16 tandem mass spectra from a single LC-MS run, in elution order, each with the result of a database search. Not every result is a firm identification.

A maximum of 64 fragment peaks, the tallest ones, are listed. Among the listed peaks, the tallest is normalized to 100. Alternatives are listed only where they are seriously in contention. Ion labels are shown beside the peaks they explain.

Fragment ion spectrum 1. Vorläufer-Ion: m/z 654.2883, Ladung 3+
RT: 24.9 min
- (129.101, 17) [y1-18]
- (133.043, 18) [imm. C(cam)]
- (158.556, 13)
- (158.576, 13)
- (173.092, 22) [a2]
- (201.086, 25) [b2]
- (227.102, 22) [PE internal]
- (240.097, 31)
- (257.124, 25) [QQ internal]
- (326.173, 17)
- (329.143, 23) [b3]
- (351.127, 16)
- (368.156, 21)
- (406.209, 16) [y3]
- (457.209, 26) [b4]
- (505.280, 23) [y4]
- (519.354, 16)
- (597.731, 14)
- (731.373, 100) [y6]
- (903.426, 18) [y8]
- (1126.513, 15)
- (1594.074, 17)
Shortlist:
- AEQQQQQGC[Carbamidomethyl]GDPEVMQK | 0.90

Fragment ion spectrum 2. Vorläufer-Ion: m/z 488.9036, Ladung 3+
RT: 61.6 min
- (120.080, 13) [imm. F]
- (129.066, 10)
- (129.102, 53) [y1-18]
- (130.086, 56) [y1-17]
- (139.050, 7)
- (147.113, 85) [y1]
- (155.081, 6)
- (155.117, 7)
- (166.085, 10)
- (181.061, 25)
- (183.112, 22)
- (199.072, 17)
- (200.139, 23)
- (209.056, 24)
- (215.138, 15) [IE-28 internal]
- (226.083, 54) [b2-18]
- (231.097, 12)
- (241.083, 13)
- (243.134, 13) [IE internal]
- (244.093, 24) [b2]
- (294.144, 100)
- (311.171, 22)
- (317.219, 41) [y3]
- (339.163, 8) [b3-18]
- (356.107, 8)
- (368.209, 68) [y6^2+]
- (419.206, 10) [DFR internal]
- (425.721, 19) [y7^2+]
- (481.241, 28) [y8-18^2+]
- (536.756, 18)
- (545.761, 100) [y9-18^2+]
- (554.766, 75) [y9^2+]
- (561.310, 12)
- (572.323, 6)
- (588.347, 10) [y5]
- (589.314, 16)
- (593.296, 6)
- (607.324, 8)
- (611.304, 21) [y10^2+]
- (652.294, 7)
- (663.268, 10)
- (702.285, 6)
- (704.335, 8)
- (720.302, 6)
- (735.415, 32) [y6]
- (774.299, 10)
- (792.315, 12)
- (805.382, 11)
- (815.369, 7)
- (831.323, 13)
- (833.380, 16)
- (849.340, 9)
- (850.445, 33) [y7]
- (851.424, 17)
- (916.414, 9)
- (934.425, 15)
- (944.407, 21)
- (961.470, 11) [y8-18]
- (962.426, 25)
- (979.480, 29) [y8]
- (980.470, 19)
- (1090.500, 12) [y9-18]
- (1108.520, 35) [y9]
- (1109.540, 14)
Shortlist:
- ENIEEDFRDGLK | 0.99

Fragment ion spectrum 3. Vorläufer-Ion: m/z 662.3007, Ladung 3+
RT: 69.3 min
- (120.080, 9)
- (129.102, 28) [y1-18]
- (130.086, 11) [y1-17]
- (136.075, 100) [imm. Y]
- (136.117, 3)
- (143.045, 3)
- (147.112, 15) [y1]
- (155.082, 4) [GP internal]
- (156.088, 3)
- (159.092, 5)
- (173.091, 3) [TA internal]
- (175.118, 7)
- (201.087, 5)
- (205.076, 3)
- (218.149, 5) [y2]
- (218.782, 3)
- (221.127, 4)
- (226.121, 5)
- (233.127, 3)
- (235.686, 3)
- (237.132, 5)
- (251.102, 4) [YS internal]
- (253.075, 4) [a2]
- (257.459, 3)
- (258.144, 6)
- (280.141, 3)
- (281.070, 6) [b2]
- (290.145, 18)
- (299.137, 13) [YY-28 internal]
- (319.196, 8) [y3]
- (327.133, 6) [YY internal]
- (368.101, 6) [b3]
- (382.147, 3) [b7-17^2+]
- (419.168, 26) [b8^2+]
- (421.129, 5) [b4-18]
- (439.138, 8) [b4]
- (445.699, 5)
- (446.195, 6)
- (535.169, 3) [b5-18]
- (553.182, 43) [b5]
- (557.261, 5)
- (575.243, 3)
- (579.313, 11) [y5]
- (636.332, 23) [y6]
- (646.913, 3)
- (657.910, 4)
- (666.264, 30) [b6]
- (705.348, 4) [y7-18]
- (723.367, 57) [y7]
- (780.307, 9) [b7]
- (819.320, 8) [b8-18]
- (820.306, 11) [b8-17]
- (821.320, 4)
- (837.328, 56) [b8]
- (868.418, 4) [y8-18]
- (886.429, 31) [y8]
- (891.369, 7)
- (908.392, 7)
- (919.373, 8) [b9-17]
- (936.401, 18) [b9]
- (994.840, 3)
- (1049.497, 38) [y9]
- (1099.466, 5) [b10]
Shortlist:
- C[Pyro-carbamidomethyl]HSANLNGVYYSGPYTAK | 0.75

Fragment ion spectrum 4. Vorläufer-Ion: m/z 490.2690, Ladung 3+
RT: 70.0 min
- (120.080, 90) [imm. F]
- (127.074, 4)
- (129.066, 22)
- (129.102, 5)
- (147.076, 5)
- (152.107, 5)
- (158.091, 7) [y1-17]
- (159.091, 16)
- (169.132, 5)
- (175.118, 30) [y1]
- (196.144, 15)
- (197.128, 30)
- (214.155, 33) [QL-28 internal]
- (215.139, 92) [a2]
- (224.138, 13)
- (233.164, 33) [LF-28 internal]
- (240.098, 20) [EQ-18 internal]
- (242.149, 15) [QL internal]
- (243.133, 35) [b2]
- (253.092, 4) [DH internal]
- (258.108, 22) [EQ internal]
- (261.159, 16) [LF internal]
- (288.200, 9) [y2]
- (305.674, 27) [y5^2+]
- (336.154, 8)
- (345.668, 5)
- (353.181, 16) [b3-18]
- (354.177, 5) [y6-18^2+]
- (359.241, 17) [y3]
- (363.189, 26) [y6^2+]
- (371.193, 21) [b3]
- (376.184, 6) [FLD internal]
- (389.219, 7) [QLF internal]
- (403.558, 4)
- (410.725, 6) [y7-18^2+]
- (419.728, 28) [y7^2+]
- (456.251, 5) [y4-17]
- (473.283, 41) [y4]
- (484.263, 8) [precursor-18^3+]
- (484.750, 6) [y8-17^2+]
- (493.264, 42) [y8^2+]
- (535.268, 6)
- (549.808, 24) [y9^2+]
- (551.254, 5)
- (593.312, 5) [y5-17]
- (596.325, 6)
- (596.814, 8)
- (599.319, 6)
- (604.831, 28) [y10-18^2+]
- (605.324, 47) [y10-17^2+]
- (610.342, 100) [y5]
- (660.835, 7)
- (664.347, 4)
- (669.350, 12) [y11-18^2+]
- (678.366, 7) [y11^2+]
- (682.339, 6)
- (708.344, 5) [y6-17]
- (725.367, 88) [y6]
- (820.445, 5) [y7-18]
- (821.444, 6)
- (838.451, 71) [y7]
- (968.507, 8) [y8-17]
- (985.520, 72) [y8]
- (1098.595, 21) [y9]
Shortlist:
- LEQLFLDHNALR | 0.99

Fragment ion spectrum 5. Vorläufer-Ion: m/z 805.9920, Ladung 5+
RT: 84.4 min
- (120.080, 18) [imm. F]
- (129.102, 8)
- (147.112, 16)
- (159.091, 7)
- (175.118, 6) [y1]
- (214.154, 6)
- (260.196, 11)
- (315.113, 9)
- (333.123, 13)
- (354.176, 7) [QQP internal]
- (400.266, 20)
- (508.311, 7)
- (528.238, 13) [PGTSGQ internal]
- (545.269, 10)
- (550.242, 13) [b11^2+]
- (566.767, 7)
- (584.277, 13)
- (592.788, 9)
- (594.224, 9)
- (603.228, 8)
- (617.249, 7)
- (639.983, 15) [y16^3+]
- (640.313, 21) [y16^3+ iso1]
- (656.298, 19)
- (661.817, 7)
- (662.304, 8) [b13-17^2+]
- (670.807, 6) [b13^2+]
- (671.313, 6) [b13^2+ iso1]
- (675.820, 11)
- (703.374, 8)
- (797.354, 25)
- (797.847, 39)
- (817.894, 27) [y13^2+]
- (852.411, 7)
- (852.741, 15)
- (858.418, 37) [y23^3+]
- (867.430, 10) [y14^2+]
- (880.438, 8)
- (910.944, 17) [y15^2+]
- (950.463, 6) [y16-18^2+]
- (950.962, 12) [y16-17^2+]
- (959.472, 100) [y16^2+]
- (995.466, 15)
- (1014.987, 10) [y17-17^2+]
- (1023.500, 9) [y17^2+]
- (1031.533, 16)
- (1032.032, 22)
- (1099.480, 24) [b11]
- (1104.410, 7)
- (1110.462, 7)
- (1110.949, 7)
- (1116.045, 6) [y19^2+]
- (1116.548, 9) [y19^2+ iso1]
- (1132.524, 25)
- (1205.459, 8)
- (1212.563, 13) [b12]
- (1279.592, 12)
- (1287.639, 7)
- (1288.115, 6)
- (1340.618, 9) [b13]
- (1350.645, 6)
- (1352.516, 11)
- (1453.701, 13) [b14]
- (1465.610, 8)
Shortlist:
- VTHPGYDTGNGIQLPGTSGQQPSVGQQMIFEEHGFRR | 0.90

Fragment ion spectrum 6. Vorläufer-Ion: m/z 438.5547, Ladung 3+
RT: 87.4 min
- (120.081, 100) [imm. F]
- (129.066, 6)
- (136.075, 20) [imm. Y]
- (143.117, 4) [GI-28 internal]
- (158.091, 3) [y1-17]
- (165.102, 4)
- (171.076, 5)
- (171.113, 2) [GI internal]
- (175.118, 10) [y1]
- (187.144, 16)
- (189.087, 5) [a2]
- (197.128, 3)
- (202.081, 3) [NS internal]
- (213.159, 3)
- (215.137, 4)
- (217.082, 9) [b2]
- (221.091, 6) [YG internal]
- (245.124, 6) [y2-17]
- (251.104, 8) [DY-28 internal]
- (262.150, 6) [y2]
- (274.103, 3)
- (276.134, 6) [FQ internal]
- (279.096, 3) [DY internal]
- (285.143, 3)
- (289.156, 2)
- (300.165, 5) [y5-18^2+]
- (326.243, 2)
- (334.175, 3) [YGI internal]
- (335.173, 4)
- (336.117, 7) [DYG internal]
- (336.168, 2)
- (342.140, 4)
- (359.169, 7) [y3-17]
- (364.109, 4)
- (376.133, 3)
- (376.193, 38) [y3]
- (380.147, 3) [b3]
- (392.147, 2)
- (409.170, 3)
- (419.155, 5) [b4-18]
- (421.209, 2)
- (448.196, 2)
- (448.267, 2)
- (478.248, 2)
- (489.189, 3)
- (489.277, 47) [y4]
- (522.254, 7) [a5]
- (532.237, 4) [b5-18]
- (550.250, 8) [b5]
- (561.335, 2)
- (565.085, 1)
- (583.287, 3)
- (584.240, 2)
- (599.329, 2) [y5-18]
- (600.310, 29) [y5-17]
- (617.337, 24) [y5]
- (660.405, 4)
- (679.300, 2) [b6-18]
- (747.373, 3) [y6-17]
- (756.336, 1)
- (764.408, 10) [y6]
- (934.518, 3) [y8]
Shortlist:
- TDYGIFQINSR | 0.99

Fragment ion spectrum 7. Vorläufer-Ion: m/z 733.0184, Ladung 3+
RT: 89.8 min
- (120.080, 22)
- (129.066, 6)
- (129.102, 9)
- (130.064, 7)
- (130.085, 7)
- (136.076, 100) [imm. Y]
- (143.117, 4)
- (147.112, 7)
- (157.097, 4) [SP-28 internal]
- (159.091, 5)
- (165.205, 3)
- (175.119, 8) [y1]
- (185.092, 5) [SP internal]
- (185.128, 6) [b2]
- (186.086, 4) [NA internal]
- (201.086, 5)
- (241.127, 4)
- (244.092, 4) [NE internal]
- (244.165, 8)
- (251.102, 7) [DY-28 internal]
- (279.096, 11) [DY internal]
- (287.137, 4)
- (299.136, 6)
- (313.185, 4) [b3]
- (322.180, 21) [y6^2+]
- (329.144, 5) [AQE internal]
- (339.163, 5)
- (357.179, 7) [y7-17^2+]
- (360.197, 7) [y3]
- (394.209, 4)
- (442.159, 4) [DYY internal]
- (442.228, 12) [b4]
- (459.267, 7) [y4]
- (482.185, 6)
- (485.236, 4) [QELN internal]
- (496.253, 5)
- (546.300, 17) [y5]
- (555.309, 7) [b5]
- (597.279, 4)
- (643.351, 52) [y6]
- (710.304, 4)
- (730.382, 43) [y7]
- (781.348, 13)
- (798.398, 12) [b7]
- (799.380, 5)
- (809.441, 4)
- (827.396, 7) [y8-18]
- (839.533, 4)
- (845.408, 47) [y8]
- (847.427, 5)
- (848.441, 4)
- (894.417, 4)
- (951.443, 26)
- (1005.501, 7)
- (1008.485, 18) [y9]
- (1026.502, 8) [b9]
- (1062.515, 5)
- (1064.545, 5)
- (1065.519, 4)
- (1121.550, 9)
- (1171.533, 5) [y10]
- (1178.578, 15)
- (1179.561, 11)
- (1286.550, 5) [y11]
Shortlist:
- IAQELNELDYYDSPSVNAR | 0.99

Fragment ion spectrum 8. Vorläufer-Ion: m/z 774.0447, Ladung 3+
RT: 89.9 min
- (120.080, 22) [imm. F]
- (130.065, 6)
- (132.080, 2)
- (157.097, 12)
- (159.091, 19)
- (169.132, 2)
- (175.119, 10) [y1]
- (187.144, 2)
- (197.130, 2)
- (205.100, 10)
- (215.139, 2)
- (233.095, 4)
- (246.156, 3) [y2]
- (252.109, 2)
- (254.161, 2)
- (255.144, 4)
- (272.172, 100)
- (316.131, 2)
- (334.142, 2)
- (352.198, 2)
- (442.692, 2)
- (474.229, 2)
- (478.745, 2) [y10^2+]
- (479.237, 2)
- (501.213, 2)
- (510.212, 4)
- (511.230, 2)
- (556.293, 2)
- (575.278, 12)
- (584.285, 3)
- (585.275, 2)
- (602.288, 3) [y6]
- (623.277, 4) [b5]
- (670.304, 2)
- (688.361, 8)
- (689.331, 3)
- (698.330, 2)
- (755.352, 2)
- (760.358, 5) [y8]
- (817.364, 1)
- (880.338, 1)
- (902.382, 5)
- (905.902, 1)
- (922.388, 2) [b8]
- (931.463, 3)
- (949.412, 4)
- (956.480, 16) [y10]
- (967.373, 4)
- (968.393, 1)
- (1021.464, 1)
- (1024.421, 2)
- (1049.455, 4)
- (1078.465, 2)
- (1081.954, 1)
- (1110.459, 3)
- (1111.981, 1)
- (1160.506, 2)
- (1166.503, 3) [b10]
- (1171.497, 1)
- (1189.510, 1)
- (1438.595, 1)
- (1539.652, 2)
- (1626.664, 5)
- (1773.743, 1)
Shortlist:
- NEEHIPDSPFVVPVASPSGDAR | 0.90

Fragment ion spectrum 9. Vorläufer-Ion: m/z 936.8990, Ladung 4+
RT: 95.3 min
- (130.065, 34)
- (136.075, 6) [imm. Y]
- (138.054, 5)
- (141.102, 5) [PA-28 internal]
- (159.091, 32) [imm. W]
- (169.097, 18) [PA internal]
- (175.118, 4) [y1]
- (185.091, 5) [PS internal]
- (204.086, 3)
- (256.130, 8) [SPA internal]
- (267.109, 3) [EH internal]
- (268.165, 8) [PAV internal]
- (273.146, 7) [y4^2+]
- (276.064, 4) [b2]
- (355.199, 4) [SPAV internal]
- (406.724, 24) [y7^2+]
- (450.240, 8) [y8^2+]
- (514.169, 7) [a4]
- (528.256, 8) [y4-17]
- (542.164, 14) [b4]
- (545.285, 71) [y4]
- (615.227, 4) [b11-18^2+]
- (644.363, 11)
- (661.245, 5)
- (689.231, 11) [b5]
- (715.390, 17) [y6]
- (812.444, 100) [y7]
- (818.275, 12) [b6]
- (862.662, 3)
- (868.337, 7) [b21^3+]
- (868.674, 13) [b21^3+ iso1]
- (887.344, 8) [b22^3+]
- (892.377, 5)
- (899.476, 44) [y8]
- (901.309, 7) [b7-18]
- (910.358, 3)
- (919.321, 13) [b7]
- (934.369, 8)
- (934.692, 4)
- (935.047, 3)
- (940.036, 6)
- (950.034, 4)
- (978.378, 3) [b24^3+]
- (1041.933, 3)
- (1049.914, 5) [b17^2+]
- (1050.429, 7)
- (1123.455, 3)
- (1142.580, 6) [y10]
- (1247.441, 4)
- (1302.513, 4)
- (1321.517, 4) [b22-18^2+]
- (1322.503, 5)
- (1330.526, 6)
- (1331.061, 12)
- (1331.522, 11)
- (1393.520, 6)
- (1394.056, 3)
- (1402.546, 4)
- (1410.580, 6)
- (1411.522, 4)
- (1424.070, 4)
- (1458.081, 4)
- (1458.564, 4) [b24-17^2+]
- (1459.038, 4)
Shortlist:
- C[Carbamidomethyl]DEHFETPSGSYWDHIHC[Carbamidomethyl]TQDGWSPAVPC[Carbamidomethyl]LR | 0.99

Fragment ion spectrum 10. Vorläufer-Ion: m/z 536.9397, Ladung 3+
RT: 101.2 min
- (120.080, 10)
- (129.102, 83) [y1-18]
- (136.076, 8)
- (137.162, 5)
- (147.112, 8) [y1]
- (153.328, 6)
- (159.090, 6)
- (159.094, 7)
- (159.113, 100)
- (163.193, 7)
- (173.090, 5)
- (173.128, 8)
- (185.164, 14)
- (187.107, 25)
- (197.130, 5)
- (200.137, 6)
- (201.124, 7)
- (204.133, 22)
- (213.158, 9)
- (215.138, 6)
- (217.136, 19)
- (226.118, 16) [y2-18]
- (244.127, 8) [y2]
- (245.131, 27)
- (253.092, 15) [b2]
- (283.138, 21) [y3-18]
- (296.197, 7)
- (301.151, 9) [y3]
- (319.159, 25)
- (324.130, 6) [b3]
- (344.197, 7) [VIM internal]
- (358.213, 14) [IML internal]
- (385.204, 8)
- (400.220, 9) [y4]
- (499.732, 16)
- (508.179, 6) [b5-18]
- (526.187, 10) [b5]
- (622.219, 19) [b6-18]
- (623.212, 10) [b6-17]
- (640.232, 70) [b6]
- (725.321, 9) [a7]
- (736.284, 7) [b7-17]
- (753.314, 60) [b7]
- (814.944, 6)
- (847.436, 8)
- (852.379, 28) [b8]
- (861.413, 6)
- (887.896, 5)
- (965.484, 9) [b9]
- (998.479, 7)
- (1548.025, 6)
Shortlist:
- DHADSNIVIMLVGN[Ammonia-loss]K | 0.75

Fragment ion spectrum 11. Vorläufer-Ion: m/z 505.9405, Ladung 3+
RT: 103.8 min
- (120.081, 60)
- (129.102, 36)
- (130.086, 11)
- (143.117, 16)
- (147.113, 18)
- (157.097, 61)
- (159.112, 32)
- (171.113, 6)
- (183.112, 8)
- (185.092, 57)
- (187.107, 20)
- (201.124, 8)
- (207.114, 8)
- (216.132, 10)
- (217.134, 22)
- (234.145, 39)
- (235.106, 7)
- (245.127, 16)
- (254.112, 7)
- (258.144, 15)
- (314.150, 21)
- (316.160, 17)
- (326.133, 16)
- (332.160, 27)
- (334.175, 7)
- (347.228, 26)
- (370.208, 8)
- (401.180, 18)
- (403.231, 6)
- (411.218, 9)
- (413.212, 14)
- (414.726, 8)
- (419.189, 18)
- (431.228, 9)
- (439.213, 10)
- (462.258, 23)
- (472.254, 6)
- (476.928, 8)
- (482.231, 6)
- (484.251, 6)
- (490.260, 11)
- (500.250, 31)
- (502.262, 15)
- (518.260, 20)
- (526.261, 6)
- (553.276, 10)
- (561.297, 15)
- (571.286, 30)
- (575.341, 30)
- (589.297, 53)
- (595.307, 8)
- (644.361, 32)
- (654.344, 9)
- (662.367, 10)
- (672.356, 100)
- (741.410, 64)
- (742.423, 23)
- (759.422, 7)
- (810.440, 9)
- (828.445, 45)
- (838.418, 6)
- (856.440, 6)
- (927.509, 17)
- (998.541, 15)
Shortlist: no reliable match

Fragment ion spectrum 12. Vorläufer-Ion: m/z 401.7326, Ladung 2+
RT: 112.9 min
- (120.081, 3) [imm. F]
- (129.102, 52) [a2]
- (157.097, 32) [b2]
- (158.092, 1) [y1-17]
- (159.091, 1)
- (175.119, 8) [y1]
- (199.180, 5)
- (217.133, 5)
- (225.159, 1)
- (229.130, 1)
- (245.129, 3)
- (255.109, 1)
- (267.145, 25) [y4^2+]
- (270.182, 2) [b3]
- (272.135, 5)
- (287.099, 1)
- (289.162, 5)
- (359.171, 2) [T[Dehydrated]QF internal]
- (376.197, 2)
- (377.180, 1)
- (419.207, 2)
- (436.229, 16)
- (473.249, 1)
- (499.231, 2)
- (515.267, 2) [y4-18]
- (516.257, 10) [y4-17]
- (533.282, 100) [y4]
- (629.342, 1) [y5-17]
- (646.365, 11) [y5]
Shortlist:
- GVLT[Dehydrated]QFR | 0.85

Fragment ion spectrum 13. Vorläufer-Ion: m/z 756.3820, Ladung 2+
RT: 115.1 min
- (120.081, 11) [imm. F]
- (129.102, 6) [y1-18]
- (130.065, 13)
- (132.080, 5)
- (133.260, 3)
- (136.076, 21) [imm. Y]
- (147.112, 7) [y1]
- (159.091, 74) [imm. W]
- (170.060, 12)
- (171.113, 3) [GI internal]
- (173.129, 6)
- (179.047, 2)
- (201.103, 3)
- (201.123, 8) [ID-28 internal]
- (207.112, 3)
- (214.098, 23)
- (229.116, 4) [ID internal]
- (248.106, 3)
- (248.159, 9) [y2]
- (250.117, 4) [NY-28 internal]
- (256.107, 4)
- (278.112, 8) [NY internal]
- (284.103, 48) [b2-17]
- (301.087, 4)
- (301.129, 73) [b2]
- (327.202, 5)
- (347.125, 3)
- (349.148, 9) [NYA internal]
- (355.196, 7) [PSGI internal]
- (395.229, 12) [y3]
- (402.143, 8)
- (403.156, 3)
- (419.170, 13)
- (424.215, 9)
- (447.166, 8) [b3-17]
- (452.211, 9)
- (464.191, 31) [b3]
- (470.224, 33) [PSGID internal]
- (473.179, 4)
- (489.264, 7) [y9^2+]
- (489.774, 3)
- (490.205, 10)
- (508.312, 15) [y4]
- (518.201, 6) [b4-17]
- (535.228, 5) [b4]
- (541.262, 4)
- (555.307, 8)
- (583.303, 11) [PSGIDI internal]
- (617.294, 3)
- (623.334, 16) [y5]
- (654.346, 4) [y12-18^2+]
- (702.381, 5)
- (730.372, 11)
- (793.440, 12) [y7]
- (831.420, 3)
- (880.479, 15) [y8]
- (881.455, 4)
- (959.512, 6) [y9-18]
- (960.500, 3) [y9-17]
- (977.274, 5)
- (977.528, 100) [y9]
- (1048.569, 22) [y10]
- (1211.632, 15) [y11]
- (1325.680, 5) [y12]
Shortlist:
- WNYAPSGIDIFTK | 0.99

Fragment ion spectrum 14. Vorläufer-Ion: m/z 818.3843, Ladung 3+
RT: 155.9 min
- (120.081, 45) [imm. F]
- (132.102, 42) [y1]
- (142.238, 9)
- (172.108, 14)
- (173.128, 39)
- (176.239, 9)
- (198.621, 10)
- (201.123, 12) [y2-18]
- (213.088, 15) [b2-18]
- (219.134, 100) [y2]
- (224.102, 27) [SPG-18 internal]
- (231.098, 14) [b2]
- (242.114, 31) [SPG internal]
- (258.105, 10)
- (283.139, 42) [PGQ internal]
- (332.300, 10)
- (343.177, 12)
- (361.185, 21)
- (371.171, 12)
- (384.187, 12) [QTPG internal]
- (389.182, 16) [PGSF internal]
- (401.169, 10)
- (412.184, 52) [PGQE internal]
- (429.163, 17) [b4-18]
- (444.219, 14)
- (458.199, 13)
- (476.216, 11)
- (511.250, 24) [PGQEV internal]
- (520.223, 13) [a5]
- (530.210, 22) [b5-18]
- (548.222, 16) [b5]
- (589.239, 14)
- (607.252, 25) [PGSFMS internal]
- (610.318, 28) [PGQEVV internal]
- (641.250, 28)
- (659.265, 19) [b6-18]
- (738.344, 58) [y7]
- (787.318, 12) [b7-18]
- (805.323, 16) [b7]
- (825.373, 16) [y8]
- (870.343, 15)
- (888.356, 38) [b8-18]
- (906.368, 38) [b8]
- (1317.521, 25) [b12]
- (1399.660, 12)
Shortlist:
- ETTDTEQTPGQEVVLSPGSFMSI | 0.90

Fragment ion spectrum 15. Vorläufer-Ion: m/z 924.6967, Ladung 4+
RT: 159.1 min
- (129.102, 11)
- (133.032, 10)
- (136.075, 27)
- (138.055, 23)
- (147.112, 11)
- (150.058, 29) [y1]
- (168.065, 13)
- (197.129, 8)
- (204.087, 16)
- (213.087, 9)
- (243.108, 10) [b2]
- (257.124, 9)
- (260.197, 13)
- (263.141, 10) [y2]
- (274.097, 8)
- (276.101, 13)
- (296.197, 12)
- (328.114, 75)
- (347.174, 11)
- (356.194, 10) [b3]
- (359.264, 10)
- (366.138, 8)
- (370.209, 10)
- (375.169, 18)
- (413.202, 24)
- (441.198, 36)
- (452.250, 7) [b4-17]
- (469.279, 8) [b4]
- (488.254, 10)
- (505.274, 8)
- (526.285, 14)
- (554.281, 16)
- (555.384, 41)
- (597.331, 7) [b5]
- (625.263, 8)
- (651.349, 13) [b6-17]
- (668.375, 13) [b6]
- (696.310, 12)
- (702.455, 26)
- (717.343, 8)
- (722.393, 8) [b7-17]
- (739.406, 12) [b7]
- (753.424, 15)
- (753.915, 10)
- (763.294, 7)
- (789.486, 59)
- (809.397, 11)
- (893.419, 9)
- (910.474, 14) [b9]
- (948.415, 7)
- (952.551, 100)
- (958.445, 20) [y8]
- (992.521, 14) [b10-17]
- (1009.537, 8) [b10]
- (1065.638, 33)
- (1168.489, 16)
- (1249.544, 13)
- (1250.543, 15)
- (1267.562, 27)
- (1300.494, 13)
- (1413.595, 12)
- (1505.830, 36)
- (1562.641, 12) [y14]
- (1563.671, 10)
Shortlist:
- QNLLQAAGNVGQASGELLQQIGESDTDPHFQDALM | 0.90

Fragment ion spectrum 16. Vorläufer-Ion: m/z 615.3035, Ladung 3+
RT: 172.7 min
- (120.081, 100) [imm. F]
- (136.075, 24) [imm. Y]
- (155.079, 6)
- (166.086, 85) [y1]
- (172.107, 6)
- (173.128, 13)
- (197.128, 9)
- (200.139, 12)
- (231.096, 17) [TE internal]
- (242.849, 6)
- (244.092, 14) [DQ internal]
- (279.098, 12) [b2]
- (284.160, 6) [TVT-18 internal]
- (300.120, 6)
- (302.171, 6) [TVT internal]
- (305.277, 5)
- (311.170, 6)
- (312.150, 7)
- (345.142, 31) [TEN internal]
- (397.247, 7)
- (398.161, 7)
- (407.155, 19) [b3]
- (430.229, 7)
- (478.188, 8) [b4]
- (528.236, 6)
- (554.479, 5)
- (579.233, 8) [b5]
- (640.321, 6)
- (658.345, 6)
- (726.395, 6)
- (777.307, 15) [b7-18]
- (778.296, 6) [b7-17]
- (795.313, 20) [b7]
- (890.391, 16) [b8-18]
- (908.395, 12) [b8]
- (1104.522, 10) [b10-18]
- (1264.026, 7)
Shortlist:
- YDQATDTILTVTENIF | 0.90

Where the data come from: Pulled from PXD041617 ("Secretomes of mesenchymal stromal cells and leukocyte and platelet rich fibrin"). The sample derives from Homo sapiens. Enzyme: trypsin. The instrument in this experiment was LTQ Orbitrap Elite; ions were fragmented by HCD.